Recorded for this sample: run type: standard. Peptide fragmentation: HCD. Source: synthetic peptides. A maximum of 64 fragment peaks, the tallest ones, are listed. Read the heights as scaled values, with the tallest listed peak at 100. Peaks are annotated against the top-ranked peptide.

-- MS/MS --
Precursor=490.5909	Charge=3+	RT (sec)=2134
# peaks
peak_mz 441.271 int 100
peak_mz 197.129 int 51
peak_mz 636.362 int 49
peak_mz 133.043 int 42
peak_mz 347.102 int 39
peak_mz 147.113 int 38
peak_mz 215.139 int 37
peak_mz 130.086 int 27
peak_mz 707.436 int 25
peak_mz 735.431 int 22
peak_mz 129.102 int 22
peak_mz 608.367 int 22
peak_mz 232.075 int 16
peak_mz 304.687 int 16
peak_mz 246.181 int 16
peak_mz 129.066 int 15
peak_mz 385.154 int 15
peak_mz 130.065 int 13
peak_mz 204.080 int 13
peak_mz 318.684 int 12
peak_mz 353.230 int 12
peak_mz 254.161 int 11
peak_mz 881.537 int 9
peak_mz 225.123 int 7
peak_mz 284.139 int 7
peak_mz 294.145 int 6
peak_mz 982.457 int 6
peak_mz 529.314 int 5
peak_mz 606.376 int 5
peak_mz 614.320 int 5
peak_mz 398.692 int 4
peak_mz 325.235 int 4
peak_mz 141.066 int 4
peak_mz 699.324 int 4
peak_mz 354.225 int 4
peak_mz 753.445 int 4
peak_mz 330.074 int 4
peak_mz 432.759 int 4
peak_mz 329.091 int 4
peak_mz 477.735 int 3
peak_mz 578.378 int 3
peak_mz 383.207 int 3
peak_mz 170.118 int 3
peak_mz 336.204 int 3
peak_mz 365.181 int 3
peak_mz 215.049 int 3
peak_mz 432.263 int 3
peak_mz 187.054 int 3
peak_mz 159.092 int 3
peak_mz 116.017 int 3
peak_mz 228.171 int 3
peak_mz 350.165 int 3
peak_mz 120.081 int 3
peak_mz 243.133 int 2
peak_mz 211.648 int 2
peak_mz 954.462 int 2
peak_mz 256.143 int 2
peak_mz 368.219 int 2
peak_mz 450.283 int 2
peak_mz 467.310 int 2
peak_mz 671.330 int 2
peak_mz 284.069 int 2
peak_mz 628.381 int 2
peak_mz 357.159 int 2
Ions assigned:
  129.10 y1-H2O
  130.09 y1-NH3
  133.04 immonium C(cam)
  147.11 y1
  159.09 immonium W
  215.14 a2
  225.12 b2-H2O
  228.17 y2-H2O
  243.13 b2
  246.18 y2
  347.10 internal-C(+57.02)AD
  353.23 internal-PRV
  383.21 internal-VPW
  385.15 b3-H2O
  432.26 y3
  432.76 y7-NH3²⁺
  441.27 y7²⁺
  450.28 internal-PRVP
  529.31 y4
  614.32 y10²⁺
  628.38 y5
  636.36 internal-PRVPW
  735.43 internal-PRVPWV
  881.54 y7
Putative peptide: EIC(+57.02)ADPRVPWVK
Confidence: 99%
Modified residues: carbamidomethylation on C3; Chemical formula: C66H104N18O18S; Mass error: +0.8 ppm; Share of listed intensity explained: 61%; Bond coverage: 7 of 11